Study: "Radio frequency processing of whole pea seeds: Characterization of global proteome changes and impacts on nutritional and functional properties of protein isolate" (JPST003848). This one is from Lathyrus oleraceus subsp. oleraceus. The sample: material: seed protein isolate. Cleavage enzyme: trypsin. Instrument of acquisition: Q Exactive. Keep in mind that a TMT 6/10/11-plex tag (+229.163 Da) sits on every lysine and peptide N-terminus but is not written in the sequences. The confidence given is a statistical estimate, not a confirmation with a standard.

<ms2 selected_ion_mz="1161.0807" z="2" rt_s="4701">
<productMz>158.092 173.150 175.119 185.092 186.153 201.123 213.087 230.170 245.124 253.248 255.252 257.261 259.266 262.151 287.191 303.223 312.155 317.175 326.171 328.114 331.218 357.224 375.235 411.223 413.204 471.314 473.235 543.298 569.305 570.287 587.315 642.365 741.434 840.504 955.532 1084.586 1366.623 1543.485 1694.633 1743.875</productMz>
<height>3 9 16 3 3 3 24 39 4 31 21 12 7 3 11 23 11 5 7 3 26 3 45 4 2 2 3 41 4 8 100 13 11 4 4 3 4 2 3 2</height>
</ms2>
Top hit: TPDVVVDETWFTDPDLSR - very strong
Modifications: only the fixed ones | Elemental formula: C101[13C]4H158N23[15N]O35 | Precursor error: +1.8 ppm | Explained intensity: 79% | Taxon: Pisum sativum | Stretches of unproven order: P2-D3, E8-D13, P14-D15
Interpreted peaks:
y5+	587.315
y3+	375.235
b3+	543.298
cleaved tag	230.170
b1+	331.218
PD internal	213.087
a1+	303.223
y1+	175.119
b4+	642.365
b5+	741.434
PDV internal	312.155
y5-NH3+	570.287
PDL internal	326.171
b6+	840.504
y2-NH3+	245.124
y5-H2O+	569.305
PDVV internal	411.223
y11+	1366.623
b7+	955.532
y4-NH3+	473.235
PD-CO internal	185.092
LS internal	201.123
y2+	262.151
DPD internal	328.114
y3-H2O+	357.224
y1-NH3+	158.092
PDLS internal	413.204